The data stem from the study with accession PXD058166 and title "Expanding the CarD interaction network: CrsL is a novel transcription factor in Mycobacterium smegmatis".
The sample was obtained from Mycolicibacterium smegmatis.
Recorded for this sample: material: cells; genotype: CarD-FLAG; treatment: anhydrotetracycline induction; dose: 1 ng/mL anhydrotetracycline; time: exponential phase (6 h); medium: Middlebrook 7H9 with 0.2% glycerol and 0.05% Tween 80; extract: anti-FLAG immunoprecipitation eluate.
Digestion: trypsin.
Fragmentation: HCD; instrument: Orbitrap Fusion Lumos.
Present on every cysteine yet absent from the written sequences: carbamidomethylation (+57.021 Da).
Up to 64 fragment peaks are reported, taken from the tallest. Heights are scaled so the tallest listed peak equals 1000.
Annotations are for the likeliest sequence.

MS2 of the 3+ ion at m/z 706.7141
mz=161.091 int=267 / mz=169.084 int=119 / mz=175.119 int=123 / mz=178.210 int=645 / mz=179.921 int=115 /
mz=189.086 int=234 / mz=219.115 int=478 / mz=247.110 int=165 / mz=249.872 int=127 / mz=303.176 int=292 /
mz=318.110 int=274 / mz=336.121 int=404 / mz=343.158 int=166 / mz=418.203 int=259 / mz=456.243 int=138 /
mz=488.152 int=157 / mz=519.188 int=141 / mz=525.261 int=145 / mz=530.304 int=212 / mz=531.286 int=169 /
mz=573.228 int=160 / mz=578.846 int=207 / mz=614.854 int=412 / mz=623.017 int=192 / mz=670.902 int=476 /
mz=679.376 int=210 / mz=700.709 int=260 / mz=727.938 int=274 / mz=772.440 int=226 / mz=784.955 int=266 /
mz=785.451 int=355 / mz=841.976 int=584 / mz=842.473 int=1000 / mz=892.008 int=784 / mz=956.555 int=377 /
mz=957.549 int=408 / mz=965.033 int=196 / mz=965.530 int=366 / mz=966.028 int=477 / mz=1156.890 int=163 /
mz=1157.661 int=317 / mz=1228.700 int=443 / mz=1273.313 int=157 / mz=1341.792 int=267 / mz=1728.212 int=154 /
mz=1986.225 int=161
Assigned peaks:
m/z 175.119: y1
m/z 303.176: y3
m/z 418.203: y4
m/z 531.286: y5
m/z 957.549: y9
m/z 1157.661: y11
m/z 1228.700: y12
m/z 614.854: y12^2+
m/z 1341.792: y13
m/z 727.938: y14^2+
m/z 785.451: y15^2+
m/z 842.473: y16^2+
m/z 892.008: y17^2+
m/z 965.530: y18^2+
m/z 189.086: b2
m/z 336.121: b3
m/z 318.110: b3-18
m/z 161.091: a2
m/z 700.709: p-18^3+
m/z 219.115: int. M(ox)V-28
m/z 247.110: int. M(ox)V
m/z 343.158: int. NDI
m/z 456.243: int. NDIL
m/z 966.028: y18^2+ 13C
Ranking:
  STM(ox)VNDILATVLANKLN(deam)GAR, 85%
  another sequence or form, 15%
Molecular formula: C89H156N26O31S
Matched intensity: 62%
Backbone bonds with an ion: 13 of 19
Protein: UvrABC system protein A (uvrA, A0QYW4)
Taxon: Mycolicibacterium smegmatis
Order taken from the database: S1-T2, T10-V11, L12-K15, G18-A19